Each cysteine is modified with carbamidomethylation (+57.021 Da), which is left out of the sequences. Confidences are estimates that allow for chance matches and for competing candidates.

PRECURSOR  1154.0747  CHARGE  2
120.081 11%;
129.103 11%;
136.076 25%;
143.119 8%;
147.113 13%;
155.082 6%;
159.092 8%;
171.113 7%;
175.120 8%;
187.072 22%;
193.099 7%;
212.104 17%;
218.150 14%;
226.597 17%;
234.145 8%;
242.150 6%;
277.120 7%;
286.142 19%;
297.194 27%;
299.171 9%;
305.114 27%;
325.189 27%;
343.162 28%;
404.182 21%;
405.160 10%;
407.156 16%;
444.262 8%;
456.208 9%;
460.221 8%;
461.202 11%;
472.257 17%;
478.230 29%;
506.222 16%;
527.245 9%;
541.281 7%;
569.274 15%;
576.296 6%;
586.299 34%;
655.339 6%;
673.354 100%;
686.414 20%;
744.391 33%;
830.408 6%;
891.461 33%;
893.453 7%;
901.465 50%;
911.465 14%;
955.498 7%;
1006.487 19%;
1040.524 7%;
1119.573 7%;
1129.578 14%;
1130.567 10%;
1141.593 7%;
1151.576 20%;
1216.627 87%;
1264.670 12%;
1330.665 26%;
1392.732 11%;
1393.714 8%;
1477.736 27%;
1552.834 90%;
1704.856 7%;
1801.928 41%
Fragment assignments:
| m/z | ion |
|---|---|
| 147.11 | y1 +K |
| 218.15 | y2 +A |
| 576.30 | y5 +TQE |
| 673.35 | y6 +P |
| 744.39 | y7 +A |
| 891.46 | y8 +F |
| 1006.49 | y9 +N[Deamidated] |
| 1119.57 | y10 +L |
| 1216.63 | y11 +P |
| 1330.67 | y12 +N |
| 1477.74 | y13 +F |
| 1704.86 | y16 +GGI |
| 1801.93 | y17 +P |
| 901.47 | y17++ |
| 187.07 | b2 +GE |
| 286.14 | b3 +V |
| 343.16 | b4 +G |
| 506.22 | b5 +Y |
| 830.41 | b9 |
| 129.10 | y1-H2O |
| 655.34 | y6-H2O |
| 478.23 | a5 |
| 143.12 | int(GI-CO) |
| 155.08 | int(PG) |
| 171.11 | int(GI) |
| 212.10 | int(NP) |
| 325.19 | int(NPL) |
| 456.21 | int(PTQE) |
| 472.26 | int(IFNP) |
| 527.25 | int(PTQEA) |
| 586.30 | int(PGGIFN) |
| 120.08 | F immonium |
| 136.08 | Y immonium |
First choice: GEVGYPGGIFNPLN[Deamidated]FAPTQEAK
Reliability: confident, 99%
PTMs: deamidation on N14; Formula: C106H155N25O33; Calculated mass: 2306.1219 Da; Precursor error: +5.6 ppm; Intensity explained: 63%; Cleavages seen: 16 of 21

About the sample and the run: In terms of species, the sample is from Arabidopsis thaliana. Sample conditions: strain: Col-0; genotype: wild type; treatment: 15N metabolic labelling. Protein cleavage by trypsin. Instrument used: Orbitrap Exploris 240. Fragmentation used: HCD.